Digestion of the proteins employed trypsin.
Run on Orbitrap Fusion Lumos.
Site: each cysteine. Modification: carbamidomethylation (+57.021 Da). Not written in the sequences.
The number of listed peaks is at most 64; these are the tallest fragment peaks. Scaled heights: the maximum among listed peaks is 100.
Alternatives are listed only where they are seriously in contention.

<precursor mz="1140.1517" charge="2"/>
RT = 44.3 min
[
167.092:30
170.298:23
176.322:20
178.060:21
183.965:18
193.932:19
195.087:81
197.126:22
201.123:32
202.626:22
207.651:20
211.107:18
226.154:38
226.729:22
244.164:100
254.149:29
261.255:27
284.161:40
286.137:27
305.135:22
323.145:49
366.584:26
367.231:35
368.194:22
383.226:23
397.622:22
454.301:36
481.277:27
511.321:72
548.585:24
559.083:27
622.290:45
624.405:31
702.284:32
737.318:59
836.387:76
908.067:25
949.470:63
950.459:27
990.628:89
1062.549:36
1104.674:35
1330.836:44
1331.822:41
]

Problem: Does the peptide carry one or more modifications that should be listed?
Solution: No, none.

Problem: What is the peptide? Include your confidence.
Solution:
* GHQEGLDVIIINPGVILGPIPK	firm, 99%

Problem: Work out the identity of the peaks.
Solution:
167.092,a2
195.087,b2
226.154,y2-H2O
244.164,y2
254.149,internal PGV
286.137,internal GLD
305.135,b3-H2O
323.145,b3
367.231,internal PGVI
454.301,y4
511.321,y5
622.290,b6
624.405,y6
737.318,b7
836.387,b8
949.470,b9
990.628,y10
1062.549,b10
1104.674,y11
1330.836,y13

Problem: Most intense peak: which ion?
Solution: Ion y2 is the peak at m/z 244.164: the last 2 residues (PK), charge 1+.

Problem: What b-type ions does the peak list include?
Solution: b2, b3, b6, b7, b8, b9 and b10.

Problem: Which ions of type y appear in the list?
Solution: y2, y4, y5, y6, y10, y11 and y13.